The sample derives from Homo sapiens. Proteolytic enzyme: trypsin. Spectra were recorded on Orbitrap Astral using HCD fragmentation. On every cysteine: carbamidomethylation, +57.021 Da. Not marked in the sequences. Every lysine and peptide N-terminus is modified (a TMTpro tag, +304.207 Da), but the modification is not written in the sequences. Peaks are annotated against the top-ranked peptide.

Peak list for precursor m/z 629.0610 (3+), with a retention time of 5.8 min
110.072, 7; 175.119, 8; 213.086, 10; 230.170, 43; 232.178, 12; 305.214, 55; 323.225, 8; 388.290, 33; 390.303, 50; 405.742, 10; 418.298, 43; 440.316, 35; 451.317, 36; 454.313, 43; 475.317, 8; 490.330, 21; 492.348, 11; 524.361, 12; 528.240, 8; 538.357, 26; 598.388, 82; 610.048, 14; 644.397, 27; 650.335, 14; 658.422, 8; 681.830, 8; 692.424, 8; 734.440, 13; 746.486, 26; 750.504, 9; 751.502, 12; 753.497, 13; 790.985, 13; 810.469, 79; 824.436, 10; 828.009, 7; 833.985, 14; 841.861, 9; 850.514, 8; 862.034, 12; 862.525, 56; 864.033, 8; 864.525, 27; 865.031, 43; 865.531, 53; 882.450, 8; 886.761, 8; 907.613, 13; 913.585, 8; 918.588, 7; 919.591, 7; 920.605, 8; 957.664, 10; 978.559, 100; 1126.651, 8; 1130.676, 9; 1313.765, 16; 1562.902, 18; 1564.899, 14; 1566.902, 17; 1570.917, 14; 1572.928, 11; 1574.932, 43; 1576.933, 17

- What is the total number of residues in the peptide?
  Its length is 9 residues.

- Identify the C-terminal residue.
  Lysine (K)

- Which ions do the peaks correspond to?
  451.32 y1 +K
598.39 y2 +F
810.47 y4 +PD
405.74 y4 2+
978.56 y6 +PA
734.44 y8 2+ +GK
418.30 b1 +I
475.32 b2 +G
907.61 b3 +K
454.31 b3 2+
538.36 b5 2+ +PA
644.40 b7 2+ +PD
390.30 a1
528.24 internal PAPDF
658.42 internal GKPA
305.21 tag ion

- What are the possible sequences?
  IGKPAPDFK
Confidence: secure

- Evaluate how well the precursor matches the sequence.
  Calc. m/z 629.0624, error -2.3 ppm.

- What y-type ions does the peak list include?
  y1, y2, y4, y6 and y8.

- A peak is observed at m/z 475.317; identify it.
  The m/z 475.317 peak is b2, meaning the first 2 residues (IG), charge 1+.